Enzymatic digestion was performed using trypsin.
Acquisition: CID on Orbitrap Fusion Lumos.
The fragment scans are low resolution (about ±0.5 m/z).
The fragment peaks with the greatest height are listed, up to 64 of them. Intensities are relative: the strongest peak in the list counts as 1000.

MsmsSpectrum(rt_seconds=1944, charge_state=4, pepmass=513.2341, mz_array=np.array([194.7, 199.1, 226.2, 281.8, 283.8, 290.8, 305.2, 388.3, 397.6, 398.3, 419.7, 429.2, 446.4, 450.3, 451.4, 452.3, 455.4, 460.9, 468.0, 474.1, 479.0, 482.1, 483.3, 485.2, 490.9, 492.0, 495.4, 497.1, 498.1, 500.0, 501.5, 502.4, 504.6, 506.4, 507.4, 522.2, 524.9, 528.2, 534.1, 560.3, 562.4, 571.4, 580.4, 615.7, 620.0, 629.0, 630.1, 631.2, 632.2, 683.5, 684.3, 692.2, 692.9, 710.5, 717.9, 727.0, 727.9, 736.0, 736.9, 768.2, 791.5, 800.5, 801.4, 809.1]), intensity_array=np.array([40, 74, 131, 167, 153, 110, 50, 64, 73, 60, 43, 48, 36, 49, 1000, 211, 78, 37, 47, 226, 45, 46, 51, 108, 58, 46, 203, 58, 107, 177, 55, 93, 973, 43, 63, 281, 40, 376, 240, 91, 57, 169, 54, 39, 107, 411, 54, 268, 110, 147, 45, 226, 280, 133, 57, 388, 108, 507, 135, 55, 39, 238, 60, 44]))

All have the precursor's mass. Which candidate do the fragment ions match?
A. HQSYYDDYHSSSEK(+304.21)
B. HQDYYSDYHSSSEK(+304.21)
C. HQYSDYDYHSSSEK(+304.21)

Answer: C

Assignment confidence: 99%
Assignments: y1^2 (226.2), y2^2 (290.8), b3 (429.2), y1 (451.4), y1+i (452.3), b7^2 (455.4), y9^3 (474.1), b4-18 (498.1), b13^3 (534.1), y7^2 (571.4), y2 (580.4), y8-18^2 (620.0), y8^2 (629.0), b5 (631.2), b5+i (632.2), b11-18^2 (683.5), b11^2 (692.2), y9^2 (710.5), b12-18^2 (727.0), b12^2 (736.0), b13^2 (800.5)